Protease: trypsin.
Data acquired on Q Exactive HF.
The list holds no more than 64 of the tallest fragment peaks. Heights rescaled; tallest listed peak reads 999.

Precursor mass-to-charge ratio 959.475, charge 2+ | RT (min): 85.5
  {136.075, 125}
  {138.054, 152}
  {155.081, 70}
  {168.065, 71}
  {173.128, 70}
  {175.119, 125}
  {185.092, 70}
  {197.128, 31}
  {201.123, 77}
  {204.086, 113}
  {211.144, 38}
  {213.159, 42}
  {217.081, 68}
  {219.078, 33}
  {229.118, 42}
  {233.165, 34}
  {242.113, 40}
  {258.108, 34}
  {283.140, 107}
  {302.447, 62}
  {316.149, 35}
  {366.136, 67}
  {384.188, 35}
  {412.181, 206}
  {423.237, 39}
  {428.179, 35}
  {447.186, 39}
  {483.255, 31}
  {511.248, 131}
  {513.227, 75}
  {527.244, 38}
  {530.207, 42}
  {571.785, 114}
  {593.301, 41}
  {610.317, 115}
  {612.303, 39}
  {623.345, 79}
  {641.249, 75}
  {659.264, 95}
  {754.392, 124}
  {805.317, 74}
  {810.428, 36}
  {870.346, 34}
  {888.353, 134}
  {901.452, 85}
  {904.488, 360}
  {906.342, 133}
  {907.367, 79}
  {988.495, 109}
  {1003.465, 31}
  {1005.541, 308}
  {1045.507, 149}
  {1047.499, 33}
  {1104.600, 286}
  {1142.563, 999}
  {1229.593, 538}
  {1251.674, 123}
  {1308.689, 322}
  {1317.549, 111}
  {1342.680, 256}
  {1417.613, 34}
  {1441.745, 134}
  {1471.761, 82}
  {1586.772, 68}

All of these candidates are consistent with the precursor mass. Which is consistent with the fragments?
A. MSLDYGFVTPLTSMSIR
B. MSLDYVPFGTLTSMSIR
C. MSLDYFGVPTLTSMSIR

The answer is A, MSLDYGFVTPLTSMSIR. Matches among the b and y ions: 11 for A, 8 for B and 9 for C.

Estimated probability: 99%
Peak labels:
y1 175.12
y5 593.30
y8 904.49
y9 1005.54
y10 1104.60
y11 1251.67
y12 1308.69
y13 1471.76
y14 1586.77
b2 219.08
b4 447.19
y9-NH3 988.50
int SLD 316.15
imm Y 136.08